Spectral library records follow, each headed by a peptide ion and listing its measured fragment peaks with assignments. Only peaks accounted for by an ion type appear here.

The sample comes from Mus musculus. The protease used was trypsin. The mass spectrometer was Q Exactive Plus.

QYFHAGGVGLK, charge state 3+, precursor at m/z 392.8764
* [744.302, 8] = b7-NH3
* [687.288, 4] = b6-NH3
* [630.270, 4] = b5-NH3
* [601.366, 17] = y7
* [559.231, 5] = b4-NH3
* [530.329, 13] = y6
* [421.185, 4] = b3-H2O
* [369.716, 9] = y8++
* [317.218, 13] = y3
* [285.133, 12] = internal FH
* [279.626, 4] = b4-H2O++
* [274.119, 5] = b2-H2O
* [260.196, 4] = y2
* [147.113, 43] = y1
* [136.076, 49] = Imm-Y
* [130.086, 28] = y1-NH3
* [129.102, 47] = y1-H2O
* [120.081, 43] = Imm-F
* [110.071, 43] = Imm-H
* [101.071, 9] = a1
* [86.097, 100] = Imm-L/I
* [84.081, 46] = Imm-K-NH3
* [84.045, 28] = Imm-Q-NH3
Assignment confidence: high, 99%

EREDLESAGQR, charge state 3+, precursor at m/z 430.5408
* [772.344, 21] = b6
* [647.311, 14] = y6
* [643.303, 47] = b5
* [629.298, 16] = y6-H2O
* [625.291, 9] = b5-H2O
* [530.219, 100] = b4
* [518.267, 90] = y5
* [512.208, 18] = b4-H2O
* [401.177, 7] = internal RED
* [360.198, 80] = y3
* [343.170, 7] = y3-NH3
* [303.178, 8] = y2
* [286.150, 9] = b2
* [269.123, 9] = b2-NH3
* [175.119, 43] = y1
* [159.076, 11] = internal SA
* [158.092, 8] = y1-NH3
* [131.081, 22] = internal SA-CO
* [112.087, 5] = Imm-R-NH3
* [102.055, 52] = a1
* [101.071, 20] = Imm-Q
Assignment confidence: high, 99%

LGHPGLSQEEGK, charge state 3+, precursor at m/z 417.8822
* [944.467, 20] = y9
* [927.446, 10] = y9-NH3
* [677.308, 16] = y6
* [575.331, 18] = b6
* [444.204, 16] = y4-H2O
* [333.177, 11] = y3
* [315.166, 19] = y3-H2O
* [308.172, 28] = b3
* [204.134, 50] = y2
* [187.108, 9] = y2-NH3
* [186.124, 14] = y2-H2O
* [167.093, 11] = y3++
* [147.113, 59] = y1
* [143.118, 11] = a2
* [130.086, 37] = y1-NH3
* [129.102, 100] = y1-H2O
* [110.072, 95] = Imm-H
* [102.055, 25] = Imm-E
* [101.071, 17] = Imm-Q
Assignment confidence: high, 99%